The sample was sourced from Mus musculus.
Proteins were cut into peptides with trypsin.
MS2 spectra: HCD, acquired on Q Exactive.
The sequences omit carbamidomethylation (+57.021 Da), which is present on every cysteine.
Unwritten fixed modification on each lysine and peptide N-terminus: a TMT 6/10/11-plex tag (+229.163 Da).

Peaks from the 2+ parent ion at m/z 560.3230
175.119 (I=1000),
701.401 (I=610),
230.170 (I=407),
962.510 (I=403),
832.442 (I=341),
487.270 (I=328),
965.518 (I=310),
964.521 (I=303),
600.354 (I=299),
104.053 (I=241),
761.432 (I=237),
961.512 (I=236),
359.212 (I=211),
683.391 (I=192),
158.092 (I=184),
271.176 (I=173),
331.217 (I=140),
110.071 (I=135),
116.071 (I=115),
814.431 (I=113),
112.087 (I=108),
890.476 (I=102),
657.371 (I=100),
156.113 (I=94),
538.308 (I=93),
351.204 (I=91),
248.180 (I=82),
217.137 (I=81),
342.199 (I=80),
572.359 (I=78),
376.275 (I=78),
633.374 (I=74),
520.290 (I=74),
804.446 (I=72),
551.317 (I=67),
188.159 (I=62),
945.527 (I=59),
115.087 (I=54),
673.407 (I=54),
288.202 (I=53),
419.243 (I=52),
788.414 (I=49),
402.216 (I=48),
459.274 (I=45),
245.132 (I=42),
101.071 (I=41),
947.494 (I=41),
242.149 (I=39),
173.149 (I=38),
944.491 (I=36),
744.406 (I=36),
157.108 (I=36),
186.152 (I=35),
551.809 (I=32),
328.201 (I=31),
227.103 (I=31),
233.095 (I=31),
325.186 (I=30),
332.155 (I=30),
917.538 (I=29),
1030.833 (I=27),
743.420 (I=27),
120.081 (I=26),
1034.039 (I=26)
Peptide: EQLTMIR 99%
PTMs: only the fixed ones
Formula: C45[13C]4H87N12[15N]O14S
Mass error: -0.6 ppm
Backbone bonds with an ion: 6 of 6
Source protein: Cadherin-3 (Cdh3, P10287)
Position in protein: 620-626
Measured neutral mass: 1118.631 Da
Marked peaks: 175.119 -> y1; 288.202 -> y2; 419.243 -> y3; 520.290 -> y4; 633.374 -> y5; 761.432 -> y6; 359.212 -> b1; 487.270 -> b2; 600.354 -> b3; 701.401 -> b4; 832.442 -> b5; 945.527 -> b6; 157.108 -> y1-H2O; 158.092 -> y1-NH3; 271.176 -> y2-NH3; 402.216 -> y3-NH3; 743.420 -> y6-H2O; 744.406 -> y6-NH3; 683.391 -> b4-H2O; 814.431 -> b5-H2O; 331.217 -> a1; 459.274 -> a2; 572.359 -> a3; 673.407 -> a4; 804.446 -> a5; 551.317 -> precursor-H2O 2+; 551.809 -> precursor-NH3 2+; 217.137 -> int. MI-CO; 233.095 -> int. TM; 242.149 -> int. QL; 245.132 -> int. MI; 101.071 -> imm. Q; 104.053 -> imm. M; 112.087 -> imm. R-NH3; 230.170 -> whole tag